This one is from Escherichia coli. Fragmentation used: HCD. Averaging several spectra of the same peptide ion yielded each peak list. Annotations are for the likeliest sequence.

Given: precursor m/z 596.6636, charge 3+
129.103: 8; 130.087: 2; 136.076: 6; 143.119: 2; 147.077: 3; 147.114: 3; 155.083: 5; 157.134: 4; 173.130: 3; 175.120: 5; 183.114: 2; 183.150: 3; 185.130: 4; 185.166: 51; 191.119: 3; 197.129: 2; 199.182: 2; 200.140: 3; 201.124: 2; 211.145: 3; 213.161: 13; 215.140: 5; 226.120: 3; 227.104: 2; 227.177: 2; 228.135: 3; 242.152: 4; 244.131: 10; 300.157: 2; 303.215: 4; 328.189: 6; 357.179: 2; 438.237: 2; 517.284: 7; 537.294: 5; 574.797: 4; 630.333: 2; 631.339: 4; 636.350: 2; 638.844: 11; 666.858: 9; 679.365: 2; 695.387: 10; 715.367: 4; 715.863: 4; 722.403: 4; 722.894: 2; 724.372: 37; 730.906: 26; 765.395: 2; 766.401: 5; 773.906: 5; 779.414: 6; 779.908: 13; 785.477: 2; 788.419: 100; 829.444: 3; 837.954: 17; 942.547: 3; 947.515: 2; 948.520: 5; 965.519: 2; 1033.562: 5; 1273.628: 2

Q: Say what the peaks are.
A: y1+ +K = 147.114, y2+ +R = 303.215, y5+ +GFE = 636.350, y6+ +E = 765.395, y10++ = 638.844, y11++ +I = 695.387, y12++ +A = 730.906, y13++ +D = 788.419, y14++ +V = 837.954, b2+ +LV = 213.161, b3+ +D = 328.189, y1-H2O+ = 129.103, y1-NH3+ = 130.087, y10-NH3++ = 630.333, y13-H2O++ = 779.414, y13-NH3++ = 779.908, y14-NH3++ = 829.444, a2+ = 185.166, internal-AI-CO = 157.134, internal-AI = 185.130, internal-IN-CO = 200.140, internal-IN = 228.135, internal-QL = 242.152, internal-DAI = 300.157

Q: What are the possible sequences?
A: LVDAINQLREGFERK - secure, 99%

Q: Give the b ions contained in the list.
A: b2 and b3.